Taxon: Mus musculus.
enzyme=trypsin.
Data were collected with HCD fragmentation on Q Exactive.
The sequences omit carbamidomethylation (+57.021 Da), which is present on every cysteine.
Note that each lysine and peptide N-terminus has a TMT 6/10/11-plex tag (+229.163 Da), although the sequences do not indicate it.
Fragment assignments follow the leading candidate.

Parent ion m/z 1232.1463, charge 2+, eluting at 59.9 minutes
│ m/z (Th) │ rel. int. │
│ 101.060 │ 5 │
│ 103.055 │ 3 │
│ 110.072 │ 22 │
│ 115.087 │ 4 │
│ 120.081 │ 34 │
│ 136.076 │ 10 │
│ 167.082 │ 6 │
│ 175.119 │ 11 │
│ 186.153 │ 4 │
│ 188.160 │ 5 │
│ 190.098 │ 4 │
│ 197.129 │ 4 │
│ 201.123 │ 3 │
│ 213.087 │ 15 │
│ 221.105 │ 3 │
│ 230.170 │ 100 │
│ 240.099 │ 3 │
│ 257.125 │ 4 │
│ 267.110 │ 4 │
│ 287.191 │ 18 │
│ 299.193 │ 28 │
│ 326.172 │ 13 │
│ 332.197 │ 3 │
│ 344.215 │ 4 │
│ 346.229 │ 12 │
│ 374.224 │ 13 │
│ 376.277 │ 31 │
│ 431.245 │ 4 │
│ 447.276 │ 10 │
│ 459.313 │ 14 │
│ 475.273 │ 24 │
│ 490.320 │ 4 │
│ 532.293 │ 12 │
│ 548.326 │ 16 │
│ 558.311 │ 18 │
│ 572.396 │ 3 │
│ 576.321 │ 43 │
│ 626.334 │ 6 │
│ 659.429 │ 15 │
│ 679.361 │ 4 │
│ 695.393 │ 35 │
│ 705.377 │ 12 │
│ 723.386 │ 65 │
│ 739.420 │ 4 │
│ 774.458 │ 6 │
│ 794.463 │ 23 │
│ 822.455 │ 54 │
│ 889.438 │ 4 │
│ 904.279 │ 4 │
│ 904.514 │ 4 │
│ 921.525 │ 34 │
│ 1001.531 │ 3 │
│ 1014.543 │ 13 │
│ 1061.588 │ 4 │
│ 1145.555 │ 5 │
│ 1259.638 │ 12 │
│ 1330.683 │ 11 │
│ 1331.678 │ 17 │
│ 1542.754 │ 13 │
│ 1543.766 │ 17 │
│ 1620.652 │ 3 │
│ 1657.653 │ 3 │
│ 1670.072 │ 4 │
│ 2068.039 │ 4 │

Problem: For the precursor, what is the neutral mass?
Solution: Mass (neutral) 2462.278 Da, computed as (m/z − 1.00728) × 2.

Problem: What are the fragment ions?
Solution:
175.12 → y1
1330.68 → y10
1542.75 → y12
287.19 → b1
374.22 → b2
475.27 → b3
576.32 → b4
723.39 → b5
822.46 → b6
921.53 → b7
558.31 → b4-18
705.38 → b5-18
346.23 → a2
447.28 → a3
548.33 → a4
695.39 → a5
794.46 → a6
197.13 → internal VP
201.12 → internal IS
213.09 → internal PD
257.13 → internal QQ
326.17 → internal PDL
120.08 → Imm-F
136.08 → Imm-Y
230.17 → whole tag
1331.68 → y10 isotope
1543.77 → y12 isotope

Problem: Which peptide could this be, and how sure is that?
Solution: GSTTFVVPDLISEQQYFFR, 99%